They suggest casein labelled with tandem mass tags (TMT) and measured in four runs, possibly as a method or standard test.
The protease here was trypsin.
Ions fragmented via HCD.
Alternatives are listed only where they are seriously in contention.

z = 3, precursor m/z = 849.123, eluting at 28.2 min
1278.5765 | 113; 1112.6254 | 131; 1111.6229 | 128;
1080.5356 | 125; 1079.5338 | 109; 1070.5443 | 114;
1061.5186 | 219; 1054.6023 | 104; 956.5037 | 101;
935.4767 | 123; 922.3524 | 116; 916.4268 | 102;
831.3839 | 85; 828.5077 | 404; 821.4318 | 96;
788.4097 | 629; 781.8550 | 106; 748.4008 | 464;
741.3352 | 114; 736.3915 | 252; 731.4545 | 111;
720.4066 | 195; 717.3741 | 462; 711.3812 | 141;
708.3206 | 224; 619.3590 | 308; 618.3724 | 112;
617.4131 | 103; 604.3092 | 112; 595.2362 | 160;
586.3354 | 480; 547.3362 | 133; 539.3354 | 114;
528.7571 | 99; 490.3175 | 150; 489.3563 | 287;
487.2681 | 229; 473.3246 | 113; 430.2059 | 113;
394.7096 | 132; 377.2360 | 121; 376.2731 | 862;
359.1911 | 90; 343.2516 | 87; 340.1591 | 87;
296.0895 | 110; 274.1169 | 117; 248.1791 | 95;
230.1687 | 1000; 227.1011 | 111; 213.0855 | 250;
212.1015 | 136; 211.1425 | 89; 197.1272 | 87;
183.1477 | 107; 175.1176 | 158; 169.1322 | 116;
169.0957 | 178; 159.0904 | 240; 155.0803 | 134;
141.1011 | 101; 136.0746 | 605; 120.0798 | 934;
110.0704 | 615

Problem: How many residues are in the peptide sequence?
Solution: 20 residues.

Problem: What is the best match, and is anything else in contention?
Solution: [+229.1629]-DAAVMAFGSILEGPEPNQLK[+229.1629]
Match probability: 99%

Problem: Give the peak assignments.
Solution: 120.0798 -> immonium F, 230.1687 -> whole tag, 340.1591 -> internal PNQ, 376.2731 -> y1, 487.2681 -> b3, 489.3563 -> y2, 586.3354 -> b4, 617.4131 -> y3, 717.3741 -> b5, 731.4545 -> y4, 788.4097 -> b6, 828.5077 -> y5, 935.4767 -> b7, 1054.6023 -> y7, 1061.5186 -> b9-H2O, 1079.5338 -> b9, 1080.5356 -> b9 iso1, 1111.6229 -> y8, 1112.6254 -> y8 iso1

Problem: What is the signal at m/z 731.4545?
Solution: m/z 731.4545 is labelled y4, which refers to the last 4 residues (NQLK), charge 1+.

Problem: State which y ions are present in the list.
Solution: y1, y2, y3, y4, y5, y7 and y8.

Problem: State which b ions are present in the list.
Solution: b3, b4, b5, b6, b7 and b9.

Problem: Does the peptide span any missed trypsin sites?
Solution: Missed sites: 0.